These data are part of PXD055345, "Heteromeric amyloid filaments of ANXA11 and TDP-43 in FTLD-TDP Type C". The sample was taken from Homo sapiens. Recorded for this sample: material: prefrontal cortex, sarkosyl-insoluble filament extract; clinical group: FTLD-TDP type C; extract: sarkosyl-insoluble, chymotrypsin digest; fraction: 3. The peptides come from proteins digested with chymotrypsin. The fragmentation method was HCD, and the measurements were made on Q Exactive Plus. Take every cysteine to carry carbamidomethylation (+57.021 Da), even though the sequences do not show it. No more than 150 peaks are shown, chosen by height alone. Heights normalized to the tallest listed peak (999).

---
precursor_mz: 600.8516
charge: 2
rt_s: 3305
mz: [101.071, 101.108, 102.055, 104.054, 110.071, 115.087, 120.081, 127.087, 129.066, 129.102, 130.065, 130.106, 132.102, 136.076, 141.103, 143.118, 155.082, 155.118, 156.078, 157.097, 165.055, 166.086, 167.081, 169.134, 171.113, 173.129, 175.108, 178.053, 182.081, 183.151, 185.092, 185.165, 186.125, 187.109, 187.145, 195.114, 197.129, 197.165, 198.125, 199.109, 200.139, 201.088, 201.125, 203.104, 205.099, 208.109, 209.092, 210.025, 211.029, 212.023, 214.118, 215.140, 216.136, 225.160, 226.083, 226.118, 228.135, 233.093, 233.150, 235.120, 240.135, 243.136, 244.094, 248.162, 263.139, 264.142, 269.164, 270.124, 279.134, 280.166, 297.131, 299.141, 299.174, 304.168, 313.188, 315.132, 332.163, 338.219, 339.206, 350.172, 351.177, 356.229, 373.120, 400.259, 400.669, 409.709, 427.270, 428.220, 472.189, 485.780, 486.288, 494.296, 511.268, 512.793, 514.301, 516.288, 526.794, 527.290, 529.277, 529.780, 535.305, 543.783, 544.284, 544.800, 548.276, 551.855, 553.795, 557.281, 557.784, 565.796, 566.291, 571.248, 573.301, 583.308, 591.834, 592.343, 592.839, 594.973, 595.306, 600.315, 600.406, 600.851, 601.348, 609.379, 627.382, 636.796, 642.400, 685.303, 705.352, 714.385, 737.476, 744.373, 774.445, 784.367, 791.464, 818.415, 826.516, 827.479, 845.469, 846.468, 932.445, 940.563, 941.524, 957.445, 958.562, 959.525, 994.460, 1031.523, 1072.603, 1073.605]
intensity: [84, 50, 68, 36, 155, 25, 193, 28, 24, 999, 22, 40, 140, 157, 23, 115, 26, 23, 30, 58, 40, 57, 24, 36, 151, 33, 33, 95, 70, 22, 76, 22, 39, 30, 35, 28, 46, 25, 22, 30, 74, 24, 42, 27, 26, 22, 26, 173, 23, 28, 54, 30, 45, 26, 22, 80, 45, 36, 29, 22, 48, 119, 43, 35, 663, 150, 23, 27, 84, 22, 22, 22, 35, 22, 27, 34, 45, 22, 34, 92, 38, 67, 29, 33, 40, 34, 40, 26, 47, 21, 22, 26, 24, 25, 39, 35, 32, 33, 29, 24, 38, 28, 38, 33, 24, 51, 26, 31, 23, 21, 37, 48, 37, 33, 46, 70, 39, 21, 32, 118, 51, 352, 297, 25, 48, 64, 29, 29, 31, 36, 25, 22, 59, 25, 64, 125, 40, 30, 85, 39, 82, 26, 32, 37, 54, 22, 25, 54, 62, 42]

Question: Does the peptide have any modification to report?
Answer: None to report.

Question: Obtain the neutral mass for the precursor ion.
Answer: 1199.689 Da, where the mass equals 2 times (m/z − 1.00728).

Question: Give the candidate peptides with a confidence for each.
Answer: {"KNIASKIANEL": 0.99}

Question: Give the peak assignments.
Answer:
parent(2+)	600.851
parent(2+)+i	601.348
y1	132.102
y2-H2O	243.136
y8	845.469
b2-NH3	226.118
parent-NH3(2+)	592.343
Imm-E	102.055
b3	356.229
y10	1072.603
y7	774.445
y9	958.562
a1	101.108
y10+i	1073.605
b8	826.516
b4	427.270
y8+i	846.468
b5	514.301
parent-NH3(2+)+i	592.839
b10(2+)	535.305
b3-NH3	339.206
b10-NH3(2+)	526.794
y9-NH3	941.524
y8-H2O	827.479
b6	642.400
b6-NH3(2+)	313.188
y4-H2O	428.220
b9	940.563
b7-H2O	737.476
b3-H2O	338.219